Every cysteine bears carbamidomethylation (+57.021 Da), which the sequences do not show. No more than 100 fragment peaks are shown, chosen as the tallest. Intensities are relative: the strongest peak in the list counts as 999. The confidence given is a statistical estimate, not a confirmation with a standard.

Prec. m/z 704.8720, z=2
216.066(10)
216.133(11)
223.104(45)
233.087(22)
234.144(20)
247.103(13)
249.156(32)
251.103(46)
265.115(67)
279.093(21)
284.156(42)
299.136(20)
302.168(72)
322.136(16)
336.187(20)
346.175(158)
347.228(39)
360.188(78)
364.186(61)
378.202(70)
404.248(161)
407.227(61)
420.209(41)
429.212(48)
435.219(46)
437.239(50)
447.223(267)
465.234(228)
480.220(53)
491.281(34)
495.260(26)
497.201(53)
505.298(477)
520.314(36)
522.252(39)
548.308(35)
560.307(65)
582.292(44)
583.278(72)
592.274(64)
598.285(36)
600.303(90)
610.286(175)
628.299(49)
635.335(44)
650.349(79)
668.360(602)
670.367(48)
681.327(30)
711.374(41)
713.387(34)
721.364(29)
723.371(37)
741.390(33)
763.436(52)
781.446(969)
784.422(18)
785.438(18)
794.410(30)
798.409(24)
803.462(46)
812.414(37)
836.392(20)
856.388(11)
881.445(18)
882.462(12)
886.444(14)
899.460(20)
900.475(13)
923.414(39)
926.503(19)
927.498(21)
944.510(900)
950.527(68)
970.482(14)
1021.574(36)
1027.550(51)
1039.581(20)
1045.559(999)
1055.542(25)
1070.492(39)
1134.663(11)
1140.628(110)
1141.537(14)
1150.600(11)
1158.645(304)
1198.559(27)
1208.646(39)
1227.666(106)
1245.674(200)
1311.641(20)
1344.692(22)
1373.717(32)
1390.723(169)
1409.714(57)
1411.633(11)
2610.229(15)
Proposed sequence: YSLTYIYTGLSK (secure, 99%)
Formula: C67H101N13O20
Monoisotopic mass: 1407.7286 Da
Error: +0.6 ppm
Bonds covered: 10 of 11
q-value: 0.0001
Protein: Zinc-alpha-2-glycoprotein (AZGP1, P25311)
Protein positions: 28-39
Protein's organism: Homo sapiens
Precursor neutral mass: 1407.729 Da
Order not shown by the fragments: S11-K12
Explained peaks: {"1045.559": "y9", "781.446": "y7", "944.510": "y8", "668.360": "y6", "505.298": "y5", "1158.645": "y10", "447.223": "b4-H2O", "465.234": "b4", "1245.674": "y11", "610.286": "b5-H2O", "404.248": "y4", "346.175": "b3-H2O", "1140.628": "y10-H2O", "1227.666": "y11-H2O", "600.303": "a5", "650.349": "y6-H2O", "302.168": "int SLT", "378.202": "int LTY", "364.186": "b3", "763.436": "y7-H2O", "1027.550": "y9-H2O", "437.239": "a4", "628.299": "b5", "251.103": "b2", "223.104": "a2", "347.228": "y3", "723.371": "b6-H2O", "713.387": "a6", "741.390": "b6", "927.498": "y8-H2O M+1", "336.187": "a3", "234.144": "y2", "926.503": "y8-H2O", "886.444": "b7-H2O", "216.133": "y2-H2O"}

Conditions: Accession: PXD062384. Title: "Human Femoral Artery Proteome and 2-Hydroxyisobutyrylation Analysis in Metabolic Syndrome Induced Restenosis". The analysed material came from Homo sapiens. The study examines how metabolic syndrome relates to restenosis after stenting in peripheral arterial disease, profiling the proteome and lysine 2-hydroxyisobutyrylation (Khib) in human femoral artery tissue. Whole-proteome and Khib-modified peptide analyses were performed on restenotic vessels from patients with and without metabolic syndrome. Protein cleavage by trypsin. Instrument of acquisition: timsTOF Pro. The software merged each recognised isotope cluster into one peak at charge 1.